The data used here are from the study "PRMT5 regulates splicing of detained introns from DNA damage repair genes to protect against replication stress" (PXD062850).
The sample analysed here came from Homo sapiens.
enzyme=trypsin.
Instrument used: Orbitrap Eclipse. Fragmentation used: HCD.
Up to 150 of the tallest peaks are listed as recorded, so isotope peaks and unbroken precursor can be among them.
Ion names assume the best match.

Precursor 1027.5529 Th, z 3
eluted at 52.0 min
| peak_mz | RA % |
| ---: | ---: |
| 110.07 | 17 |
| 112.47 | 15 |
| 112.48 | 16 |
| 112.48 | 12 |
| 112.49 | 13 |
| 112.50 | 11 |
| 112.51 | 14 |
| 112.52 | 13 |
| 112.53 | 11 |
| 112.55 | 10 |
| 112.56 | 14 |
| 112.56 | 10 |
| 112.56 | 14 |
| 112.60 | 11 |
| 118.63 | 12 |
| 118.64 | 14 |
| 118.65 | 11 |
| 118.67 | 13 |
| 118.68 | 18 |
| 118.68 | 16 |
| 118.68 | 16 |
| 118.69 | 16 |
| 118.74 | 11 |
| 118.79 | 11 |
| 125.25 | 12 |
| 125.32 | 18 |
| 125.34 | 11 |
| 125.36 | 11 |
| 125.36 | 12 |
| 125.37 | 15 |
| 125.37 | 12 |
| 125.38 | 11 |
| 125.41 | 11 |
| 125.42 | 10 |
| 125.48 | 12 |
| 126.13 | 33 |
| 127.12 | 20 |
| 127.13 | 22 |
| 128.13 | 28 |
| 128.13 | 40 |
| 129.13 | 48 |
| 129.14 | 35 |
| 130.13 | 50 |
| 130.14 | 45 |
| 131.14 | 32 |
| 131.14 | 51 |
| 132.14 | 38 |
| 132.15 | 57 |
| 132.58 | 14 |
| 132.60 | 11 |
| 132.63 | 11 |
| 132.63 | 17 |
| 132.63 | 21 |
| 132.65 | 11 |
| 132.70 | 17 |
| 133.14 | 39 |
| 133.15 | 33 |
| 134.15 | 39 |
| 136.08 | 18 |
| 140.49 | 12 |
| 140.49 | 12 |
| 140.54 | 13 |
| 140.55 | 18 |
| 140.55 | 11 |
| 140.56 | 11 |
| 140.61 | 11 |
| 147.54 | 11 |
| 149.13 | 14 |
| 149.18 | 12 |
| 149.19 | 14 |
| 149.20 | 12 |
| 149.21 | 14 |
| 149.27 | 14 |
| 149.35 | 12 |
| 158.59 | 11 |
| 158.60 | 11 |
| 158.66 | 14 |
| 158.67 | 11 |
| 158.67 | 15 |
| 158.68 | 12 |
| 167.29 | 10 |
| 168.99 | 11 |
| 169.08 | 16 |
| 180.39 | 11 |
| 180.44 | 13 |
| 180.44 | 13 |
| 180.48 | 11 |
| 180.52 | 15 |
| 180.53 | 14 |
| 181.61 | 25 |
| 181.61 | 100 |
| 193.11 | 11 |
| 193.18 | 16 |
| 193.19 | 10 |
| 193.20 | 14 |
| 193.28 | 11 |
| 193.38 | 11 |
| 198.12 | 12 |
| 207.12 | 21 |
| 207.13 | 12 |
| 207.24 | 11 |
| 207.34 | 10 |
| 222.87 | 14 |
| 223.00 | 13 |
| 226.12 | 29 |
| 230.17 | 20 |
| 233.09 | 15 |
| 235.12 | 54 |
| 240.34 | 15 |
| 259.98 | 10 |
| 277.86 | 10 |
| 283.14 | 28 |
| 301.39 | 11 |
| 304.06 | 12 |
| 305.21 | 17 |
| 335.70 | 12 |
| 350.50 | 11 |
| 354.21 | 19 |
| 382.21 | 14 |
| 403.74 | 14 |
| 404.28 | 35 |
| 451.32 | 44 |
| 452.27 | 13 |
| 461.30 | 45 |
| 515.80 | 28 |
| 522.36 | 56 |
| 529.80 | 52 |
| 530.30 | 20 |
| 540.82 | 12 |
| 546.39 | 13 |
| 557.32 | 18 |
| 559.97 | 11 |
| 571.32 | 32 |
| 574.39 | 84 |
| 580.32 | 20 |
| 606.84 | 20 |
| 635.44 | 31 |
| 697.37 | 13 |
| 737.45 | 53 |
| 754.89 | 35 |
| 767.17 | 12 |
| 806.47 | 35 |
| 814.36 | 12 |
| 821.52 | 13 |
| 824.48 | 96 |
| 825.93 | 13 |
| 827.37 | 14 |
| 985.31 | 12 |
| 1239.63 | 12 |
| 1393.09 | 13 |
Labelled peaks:
* 110.07 = imm(H)
* 126.13 = reporter ion
* 127.12 = reporter ion
* 127.13 = reporter ion
* 128.13 = reporter ion
* 128.13 = reporter ion
* 129.13 = reporter ion
* 129.14 = reporter ion
* 130.13 = reporter ion
* 130.14 = reporter ion
* 131.14 = reporter ion
* 131.14 = reporter ion
* 132.14 = reporter ion
* 132.15 = reporter ion
* 133.14 = reporter ion
* 133.15 = reporter ion
* 134.15 = reporter ion
* 136.08 = imm(Y)
* 283.14 = int. PQG
* 305.21 = intact tag
* 382.21 = int. PQGV
* 404.28 = b1
* 451.32 = y1
* 461.30 = b2
* 522.36 = y2
* 529.80 = b7²⁺
* 530.30 = b7²⁺ 13C
* 546.39 = a3
* 571.32 = b8-H2O²⁺
* 574.39 = b3
* 580.32 = b8²⁺
* 606.84 = b9-H2O²⁺
* 635.44 = y3
* 697.37 = b10²⁺
* 737.45 = b4
* 754.89 = b11²⁺
* 806.47 = b5-H2O
* 821.52 = y4
* 824.48 = b5
* 825.93 = b13²⁺
Candidate sequences: {"(+304.21)-VGIYSPHTAYDAAPQGVNNWLAK(+304.21)": "confident, 99%"}
Mods: a TMTpro tag on the N-terminus and a TMTpro tag on K23
Error: -0.3 ppm
Intensity explained: 47%
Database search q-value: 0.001
Protein match: NIF3-like protein 1 (NIF3L1, Q9GZT8)
Species: Homo sapiens
Neutral mass: 3079.637 Da
Stretches of unproven order: P6-H7, A9-Y10, P14-N19